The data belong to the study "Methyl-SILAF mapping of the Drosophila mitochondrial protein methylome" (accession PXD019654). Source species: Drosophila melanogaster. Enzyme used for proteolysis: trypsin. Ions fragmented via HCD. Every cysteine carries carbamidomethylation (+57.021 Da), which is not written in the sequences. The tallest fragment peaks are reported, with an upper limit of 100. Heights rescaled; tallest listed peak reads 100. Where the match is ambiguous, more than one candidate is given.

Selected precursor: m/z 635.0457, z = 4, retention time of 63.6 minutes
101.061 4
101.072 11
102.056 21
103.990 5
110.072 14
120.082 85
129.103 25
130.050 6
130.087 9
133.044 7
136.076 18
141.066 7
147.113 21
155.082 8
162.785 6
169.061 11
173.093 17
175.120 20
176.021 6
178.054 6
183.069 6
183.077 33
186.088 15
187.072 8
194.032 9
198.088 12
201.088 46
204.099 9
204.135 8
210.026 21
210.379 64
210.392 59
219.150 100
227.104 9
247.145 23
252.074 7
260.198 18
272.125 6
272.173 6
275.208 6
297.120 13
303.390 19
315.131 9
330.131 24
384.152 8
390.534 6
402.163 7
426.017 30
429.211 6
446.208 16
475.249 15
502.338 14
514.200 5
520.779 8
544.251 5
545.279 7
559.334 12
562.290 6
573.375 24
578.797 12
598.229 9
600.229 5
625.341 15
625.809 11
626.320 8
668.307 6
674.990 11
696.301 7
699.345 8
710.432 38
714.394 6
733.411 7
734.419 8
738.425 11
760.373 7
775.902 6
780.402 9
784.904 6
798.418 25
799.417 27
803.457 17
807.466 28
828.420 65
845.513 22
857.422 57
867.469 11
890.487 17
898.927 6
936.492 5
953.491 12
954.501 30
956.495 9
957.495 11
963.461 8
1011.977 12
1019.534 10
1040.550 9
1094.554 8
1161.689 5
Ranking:
1) [Acetyl]-SAEANPEMDKEHHESPFAANRK (very strong)
Modifications: acetylation on the N-terminus
Formula: C106H161N33O38S
Calculated mass: 2536.1401 Da
Error: +5.4 ppm
Cleavages seen: 13 of 21
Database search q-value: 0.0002
Species: Drosophila melanogaster
Precursor neutral mass: 2536.154 Da
Fragment assignments: 120.082 [immonium F], 201.088 [b2], 183.077 [b2-H2O], 129.103 [y1-H2O], 330.131 [b3], 102.056 [a1], 147.113 [y1], 803.457 [y7], 890.487 [y8], 173.093 [a2], 110.072 [immonium H], 297.120 [internal EAN-H2O], 578.797 [y10 2+], 559.334 [y5], 1011.977 [y17 2+], 674.990 [y17 3+], 1019.534 [y9], 130.087 [y1-NH3], 315.131 [internal EAN], 963.461 [y16 2+], 898.927 [y15 2+], 775.902 [y13 2+], 130.050 [b1], 272.125 [internal AEA]